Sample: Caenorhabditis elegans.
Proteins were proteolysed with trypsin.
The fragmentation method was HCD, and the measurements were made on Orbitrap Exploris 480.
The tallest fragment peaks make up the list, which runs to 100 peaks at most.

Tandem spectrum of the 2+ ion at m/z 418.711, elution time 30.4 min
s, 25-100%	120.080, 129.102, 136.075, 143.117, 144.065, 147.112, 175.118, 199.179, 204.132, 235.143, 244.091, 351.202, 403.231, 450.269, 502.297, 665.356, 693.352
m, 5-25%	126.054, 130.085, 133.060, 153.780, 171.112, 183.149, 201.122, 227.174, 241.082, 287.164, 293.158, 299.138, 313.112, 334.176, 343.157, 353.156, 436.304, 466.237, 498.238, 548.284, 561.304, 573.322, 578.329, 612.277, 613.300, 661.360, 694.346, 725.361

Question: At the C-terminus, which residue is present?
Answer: K, lysine.

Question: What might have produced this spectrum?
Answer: [+42.0106]-TDQVFGK
Match confidence: 0.99

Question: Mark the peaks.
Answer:
imm. F	120.080
y2	204.132
y3	351.202
y1	147.112
y1-18	129.102
b1	144.065
y6	693.352
y4	450.269
y5-17	561.304
y1-17	130.085
DQV internal	343.157
y3-17	334.176
y5	578.329
b2-18	241.082

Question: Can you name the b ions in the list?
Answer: b1.